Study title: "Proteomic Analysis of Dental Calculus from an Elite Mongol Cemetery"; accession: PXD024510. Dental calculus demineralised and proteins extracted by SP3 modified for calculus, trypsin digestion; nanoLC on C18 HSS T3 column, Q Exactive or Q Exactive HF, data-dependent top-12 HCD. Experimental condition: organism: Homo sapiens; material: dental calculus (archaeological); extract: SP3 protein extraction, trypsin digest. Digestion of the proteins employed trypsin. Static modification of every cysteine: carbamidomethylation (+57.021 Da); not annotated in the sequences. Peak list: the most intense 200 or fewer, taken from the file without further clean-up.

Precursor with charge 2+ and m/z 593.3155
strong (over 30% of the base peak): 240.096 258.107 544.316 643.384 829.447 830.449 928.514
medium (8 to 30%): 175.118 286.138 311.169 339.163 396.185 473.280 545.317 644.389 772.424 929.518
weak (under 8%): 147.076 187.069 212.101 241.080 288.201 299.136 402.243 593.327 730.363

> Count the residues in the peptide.
11 residues in total.

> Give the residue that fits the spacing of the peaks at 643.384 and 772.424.
gap=129.040; residue=glutamate (E); residue mass=129.043

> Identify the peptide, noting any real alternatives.
#1 EQVGEVAANIR [99%]

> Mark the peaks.
175.118 -> y1, 187.069 -> internal GE, 240.096 -> b2-18, 241.080 -> b2-17, 258.107 -> b2, 286.138 -> internal VGE, 288.201 -> y2, 339.163 -> b3-18, 396.185 -> b4-18, 402.243 -> y3, 473.280 -> y4, 544.316 -> y5, 545.317 -> y5 isotope, 643.384 -> y6, 644.389 -> y6 isotope, 772.424 -> y7, 829.447 -> y8, 830.449 -> y8 isotope, 928.514 -> y9, 929.518 -> y9 isotope

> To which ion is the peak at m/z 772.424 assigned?
It is y7 at m/z 772.424: the last 7 residues (EVAANIR), charge 1+.

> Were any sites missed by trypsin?
Zero.

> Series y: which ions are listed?
y1, y2, y3, y4, y5, y6, y7, y8 and y9.